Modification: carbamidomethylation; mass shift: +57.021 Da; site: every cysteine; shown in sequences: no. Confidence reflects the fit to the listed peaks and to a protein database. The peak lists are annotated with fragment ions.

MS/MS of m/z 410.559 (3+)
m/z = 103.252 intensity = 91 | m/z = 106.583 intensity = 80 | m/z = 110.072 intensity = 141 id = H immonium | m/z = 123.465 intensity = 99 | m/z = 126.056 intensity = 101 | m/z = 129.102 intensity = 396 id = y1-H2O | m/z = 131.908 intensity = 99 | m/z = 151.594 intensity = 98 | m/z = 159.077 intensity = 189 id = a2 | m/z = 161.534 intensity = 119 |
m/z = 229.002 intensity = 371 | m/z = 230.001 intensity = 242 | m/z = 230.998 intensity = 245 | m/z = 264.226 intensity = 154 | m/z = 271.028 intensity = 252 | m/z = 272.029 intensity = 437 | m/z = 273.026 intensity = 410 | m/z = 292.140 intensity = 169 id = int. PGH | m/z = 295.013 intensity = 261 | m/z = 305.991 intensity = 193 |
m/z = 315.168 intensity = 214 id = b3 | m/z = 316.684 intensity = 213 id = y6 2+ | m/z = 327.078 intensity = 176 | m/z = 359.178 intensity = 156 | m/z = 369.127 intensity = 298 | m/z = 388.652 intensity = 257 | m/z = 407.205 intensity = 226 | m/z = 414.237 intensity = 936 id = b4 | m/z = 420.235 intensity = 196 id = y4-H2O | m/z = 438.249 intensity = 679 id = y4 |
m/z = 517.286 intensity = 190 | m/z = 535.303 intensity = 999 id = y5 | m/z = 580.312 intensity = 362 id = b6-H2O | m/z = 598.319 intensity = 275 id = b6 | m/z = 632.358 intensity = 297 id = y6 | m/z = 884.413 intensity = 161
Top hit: DAKVPSPPPGHK (prob. 0.90)
Cleavages seen: 5 of 11
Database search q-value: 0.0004
Protein match: DNA topoisomerase 1 (TOP1, P11387)
Protein positions: 389-400
Taxon: Homo sapiens
Precursor neutral mass: 1228.655 Da
Order taken from the database: D1-K3, P5-S6, P9-K12

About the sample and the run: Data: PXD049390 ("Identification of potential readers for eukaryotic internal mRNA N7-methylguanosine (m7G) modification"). The sample material stems from Homo sapiens. Recorded for this sample: strain: HepG2; material: cell lysate; extract: biotinylated RNA probe streptavidin pull-down; fraction: gel band 03. The digestion used trypsin. These spectra were measured on Orbitrap Fusion Lumos.